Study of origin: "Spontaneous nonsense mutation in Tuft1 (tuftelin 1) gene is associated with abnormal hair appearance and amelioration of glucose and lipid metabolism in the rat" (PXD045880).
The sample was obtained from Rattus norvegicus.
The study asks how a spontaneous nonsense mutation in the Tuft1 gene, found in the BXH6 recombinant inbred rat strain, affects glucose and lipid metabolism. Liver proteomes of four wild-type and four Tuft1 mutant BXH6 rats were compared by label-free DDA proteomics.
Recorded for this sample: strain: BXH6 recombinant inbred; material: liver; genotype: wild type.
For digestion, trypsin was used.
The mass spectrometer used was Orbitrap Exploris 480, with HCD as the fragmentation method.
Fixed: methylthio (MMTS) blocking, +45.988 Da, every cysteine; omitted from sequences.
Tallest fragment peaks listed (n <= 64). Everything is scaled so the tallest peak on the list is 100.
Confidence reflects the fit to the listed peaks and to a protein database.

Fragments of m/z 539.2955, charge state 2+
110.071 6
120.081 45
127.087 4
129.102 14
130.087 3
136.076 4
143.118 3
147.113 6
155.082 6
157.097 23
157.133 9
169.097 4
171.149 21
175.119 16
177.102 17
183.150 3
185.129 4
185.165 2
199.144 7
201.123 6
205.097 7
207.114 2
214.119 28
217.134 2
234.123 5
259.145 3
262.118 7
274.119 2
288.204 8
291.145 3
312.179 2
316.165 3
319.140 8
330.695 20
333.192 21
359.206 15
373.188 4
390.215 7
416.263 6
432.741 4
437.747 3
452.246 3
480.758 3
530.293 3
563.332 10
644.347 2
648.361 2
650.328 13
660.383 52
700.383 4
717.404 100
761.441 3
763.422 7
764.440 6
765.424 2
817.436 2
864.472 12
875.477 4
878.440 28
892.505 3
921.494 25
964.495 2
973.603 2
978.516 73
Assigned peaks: 175.119 y1 +R, 288.204 y2 +L, 416.263 y3 +Q, 563.332 y4 +F, 660.383 y5 +P, 330.695 y5²⁺, 717.404 y6 +G, 359.206 y6²⁺, 864.472 y7 +F, 432.741 y7²⁺, 921.494 y8 +G, 978.516 y9 +G, 157.097 b2 +VG, 214.119 b3 +G, 700.383 y6-NH3, 129.102 a2, 530.293 precursor-H2O²⁺, 127.087 int. GP-CO, 155.082 int. GP, 177.102 int. GF-CO, 205.097 int. GF, 262.118 int. GGF, 319.140 int. GGFG, 373.188 int. PFQ, 120.081 immonium F
Interpretation: VGGFGPFQLR
Match confidence: confident, 99%
Modified residues: none
Monoisotopic mass: 1076.5767 Da
Intensity explained: 70%
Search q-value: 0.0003
Source protein: Solute carrier family 22 member 7 (Slc22a7, Q5RLM2)
Protein positions: 10-19
Species: Rattus norvegicus